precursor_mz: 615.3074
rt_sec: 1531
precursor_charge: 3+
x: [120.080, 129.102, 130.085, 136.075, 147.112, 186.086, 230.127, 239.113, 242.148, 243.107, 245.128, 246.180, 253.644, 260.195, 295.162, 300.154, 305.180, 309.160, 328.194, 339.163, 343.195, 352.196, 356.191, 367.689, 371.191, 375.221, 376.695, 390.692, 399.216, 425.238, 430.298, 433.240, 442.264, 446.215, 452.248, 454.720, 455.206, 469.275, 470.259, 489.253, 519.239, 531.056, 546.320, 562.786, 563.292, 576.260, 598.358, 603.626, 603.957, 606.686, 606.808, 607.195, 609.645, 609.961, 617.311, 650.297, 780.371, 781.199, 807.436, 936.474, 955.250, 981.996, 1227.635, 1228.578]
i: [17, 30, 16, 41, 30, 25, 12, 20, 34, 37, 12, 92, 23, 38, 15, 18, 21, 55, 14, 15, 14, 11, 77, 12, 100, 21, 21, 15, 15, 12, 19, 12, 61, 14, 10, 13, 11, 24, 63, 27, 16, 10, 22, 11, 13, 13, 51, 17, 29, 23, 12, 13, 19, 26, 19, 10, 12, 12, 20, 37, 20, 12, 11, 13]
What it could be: {"HTIHQYQENFLQGTK": "99%"}
Monoisotopic mass: 1842.9013 Da; Explained intensity: 31%; Bond coverage: 12 of 14; Protein match: Protein TALPID3 (CELE_F26G5.1, H2KYD9); Residues: 173-187; Neutral mass: 1842.900 Da; Order not shown by the fragments: H1-T2, G13-T14
Fragment annotation: 120.080 (F immonium), 129.102 (y1-H2O), 130.085 (y1-NH3), 136.075 (Y immonium), 147.112 (y1), 239.113 (b2), 245.128 (b4++), 300.154 (b5-H2O++), 305.180 (y3), 309.160 (b5++), 352.196 (b3), 390.692 (b6++), 433.240 (y4), 454.720 (b7++), 489.253 (b4), 519.239 (b8++), 546.320 (y5), 576.260 (b9++), 617.311 (b5), 780.371 (b6), 807.436 (y7), 936.474 (y8)

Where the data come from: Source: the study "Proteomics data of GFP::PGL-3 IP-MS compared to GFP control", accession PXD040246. The biological material was derived from Caenorhabditis elegans. Protein cleavage by trypsin. Instrument and fragmentation method: Orbitrap Exploris 480, HCD.